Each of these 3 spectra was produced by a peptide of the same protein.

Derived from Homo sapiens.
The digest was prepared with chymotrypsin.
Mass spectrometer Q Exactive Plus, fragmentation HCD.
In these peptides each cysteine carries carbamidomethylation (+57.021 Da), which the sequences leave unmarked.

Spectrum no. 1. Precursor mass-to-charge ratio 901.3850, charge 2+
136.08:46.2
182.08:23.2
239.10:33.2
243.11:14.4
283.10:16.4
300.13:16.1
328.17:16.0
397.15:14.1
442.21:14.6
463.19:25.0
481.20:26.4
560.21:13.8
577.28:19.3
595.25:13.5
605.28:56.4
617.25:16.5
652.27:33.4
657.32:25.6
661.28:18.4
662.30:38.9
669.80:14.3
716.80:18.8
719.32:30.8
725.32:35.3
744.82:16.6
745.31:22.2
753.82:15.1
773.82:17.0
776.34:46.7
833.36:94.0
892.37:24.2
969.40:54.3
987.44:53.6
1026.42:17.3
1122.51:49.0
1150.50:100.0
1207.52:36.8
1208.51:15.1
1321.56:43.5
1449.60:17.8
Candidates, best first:
1. GGGRGGYGGGGPGYGNQGGGY, probability 99%
Assignments: 182.08: y1, 239.10: y2, 481.20: y5, 595.25: y6, 652.27: y7, 969.40: y10, 1026.42: y11, 328.17: b4, 442.21: b6, 605.28: b7, 662.30: b8, 719.32: b9, 776.34: b10, 833.36: b11, 987.44: b13, 1150.50: b14, 1207.52: b15, 1321.56: b16, 661.28: b16(2+), 725.32: b17(2+), 753.82: b18(2+), 716.80: b17-NH3(2+), 744.82: b18-H2O(2+), 745.31: b18-NH3(2+), 773.82: b19-NH3(2+), 577.28: a7, 1122.51: a14, 892.37: parent-H2O(2+), 243.11: int. NQ, 300.13: int. GNQ, 463.19: int. YGNQ, 136.08: imm. Y

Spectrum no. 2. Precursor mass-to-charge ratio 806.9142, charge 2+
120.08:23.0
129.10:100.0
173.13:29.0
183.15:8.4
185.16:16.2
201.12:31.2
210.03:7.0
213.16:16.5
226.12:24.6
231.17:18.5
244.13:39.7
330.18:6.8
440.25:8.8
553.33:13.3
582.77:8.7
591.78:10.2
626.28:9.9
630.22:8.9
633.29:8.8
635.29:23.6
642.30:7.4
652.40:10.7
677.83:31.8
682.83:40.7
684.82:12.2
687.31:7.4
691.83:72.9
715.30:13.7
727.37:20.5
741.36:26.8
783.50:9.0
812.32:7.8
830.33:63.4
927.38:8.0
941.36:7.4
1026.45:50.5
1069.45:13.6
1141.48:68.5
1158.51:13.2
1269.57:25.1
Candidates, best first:
1. VTFDDHDPVDKIVL, probability 99%
Assignments: 231.17: y2, 783.50: y7, 201.12: b2, 715.30: b6, 830.33: b7, 927.38: b8, 1026.45: b9, 1141.48: b10, 1269.57: b11, 635.29: b11(2+), 691.83: b12(2+), 741.36: b13(2+), 213.16: y2-H2O, 330.18: b3-H2O, 812.32: b7-H2O, 626.28: b11-H2O(2+), 682.83: b12-H2O(2+), 173.13: a2, 687.31: a6, 244.13: int. DK, 440.25: int. PVDK, 553.33: int. PVDKI, 652.40: int. PVDKIV, 120.08: imm. F

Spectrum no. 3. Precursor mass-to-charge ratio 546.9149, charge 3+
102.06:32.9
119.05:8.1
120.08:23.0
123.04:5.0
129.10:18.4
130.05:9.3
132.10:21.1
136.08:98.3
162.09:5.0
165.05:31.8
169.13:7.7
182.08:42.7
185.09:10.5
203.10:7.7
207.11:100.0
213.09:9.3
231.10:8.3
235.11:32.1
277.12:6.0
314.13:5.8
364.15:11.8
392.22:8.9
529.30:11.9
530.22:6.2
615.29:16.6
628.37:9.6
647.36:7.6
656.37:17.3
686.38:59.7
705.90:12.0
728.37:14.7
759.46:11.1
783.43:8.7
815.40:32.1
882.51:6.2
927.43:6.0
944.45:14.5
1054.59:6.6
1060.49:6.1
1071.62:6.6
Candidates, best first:
1. SFETTEESLRNYY, probability 99%
Assignments: 182.08: y1, 615.29: y4, 728.37: y5, 815.40: y6, 944.45: y7, 235.11: b2, 364.15: b3, 927.43: y7-NH3, 207.11: a2, 185.09: int. TT-H2O, 203.10: int. TT, 213.09: int. ET-H2O, 231.10: int. ET, 277.12: int. FE, 102.06: imm. E, 120.08: imm. F, 136.08: imm. Y
Another precursor seems to contribute: RLLSTDPVTAKEVVL/3 at m/z 547.66, with 132.10: y1, 686.38: b6, 759.46: y7, 783.43: b7, 882.51: b8, 1054.59: b10

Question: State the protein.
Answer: Heterogeneous nuclear ribonucleoproteins A2/B1 (HNRNPA2B1, P22626).

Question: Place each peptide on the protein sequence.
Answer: SFETTEESLRNYY (29-41), VTFDDHDPVDKIVL (158-171), GGGRGGYGGGGPGYGNQGGGY (263-283).

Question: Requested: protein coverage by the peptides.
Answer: 48/353 residues (14%).